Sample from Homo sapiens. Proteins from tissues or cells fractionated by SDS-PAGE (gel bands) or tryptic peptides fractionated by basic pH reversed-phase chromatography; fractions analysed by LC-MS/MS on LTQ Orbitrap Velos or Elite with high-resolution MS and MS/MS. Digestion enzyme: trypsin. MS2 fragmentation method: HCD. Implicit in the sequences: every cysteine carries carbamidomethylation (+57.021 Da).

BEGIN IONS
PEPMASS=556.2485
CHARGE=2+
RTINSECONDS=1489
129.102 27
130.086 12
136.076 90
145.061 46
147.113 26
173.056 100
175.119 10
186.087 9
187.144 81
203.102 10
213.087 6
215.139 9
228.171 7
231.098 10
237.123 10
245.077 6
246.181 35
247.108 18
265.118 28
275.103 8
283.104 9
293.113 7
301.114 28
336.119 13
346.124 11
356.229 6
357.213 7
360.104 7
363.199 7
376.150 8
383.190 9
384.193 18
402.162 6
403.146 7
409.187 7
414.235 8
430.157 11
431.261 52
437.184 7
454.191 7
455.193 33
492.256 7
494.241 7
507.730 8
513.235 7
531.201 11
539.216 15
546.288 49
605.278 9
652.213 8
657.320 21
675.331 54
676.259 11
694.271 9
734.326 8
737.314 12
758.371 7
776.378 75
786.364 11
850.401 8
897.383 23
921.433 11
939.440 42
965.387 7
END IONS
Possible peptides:
#1 [Carbamyl]-EYTEDGQVK [0.99]
Elemental formula: C46H70N12O20
Precursor mass error: -0.4 ppm
Share of listed intensity explained: 69%
Marked peaks: y1-H2O at 129.10, y1-NH3 at 130.09, Y immonium at 136.08, a1 at 145.06, y1 at 147.11, b1 at 173.06, GQ internal at 186.09, TE-CO internal at 203.10, TE-H2O internal at 213.09, y2-H2O at 228.17, TE internal at 231.10, YT-CO internal at 237.12, ED internal at 245.08, y2 at 246.18, YT-H2O internal at 247.11, YT internal at 265.12, DGQ internal at 301.11, b2 at 336.12, TED internal at 346.12, y3-H2O at 356.23, y3-NH3 at 357.21, TEDG internal at 403.15, y4-NH3 at 414.24, EDGQ internal at 430.16, y4 at 431.26, y5 at 546.29, y6-H2O at 657.32, y6 at 675.33, y7-H2O at 758.37, y7 at 776.38, y8-H2O at 921.43, y8 at 939.44, b8 at 965.39